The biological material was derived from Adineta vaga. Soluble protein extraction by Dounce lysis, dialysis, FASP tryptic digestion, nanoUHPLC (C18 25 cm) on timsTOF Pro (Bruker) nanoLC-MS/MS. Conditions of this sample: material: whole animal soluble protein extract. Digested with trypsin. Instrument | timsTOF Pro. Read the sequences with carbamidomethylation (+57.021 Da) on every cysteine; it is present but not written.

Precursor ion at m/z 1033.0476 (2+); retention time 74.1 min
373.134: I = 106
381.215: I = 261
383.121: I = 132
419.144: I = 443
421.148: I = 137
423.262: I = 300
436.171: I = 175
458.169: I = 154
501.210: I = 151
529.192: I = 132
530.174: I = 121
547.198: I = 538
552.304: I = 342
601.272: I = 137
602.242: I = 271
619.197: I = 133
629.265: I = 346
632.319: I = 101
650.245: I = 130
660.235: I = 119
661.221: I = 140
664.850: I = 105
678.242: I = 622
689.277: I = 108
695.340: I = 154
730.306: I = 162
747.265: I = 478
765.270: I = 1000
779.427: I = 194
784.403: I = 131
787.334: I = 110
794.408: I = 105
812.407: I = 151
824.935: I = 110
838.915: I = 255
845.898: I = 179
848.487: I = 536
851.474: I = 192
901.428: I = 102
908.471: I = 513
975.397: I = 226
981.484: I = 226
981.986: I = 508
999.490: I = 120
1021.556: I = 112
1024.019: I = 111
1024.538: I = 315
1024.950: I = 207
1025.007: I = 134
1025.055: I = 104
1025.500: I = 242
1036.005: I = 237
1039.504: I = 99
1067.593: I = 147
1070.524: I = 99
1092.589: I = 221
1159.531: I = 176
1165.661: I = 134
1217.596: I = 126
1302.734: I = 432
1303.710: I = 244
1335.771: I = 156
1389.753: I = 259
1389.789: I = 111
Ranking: {"FTDHGATGLVAFPTGVLYAK": 0.99}
Theoretical neutral mass: 2064.0680 Da
Error: +6.1 ppm
Share of listed intensity explained: 22%
Annotation:
848.49  y8
629.27  b6
1024.54  parent-NH3²⁺
381.22  y3
981.48  b10-H2O
851.47  y17²⁺
730.31  b7
1335.77  y13
501.21  b4
601.27  a6
1165.66  y11
1217.60  b12
999.49  b10
1024.02  parent-H2O²⁺
787.33  b8
1070.52  b11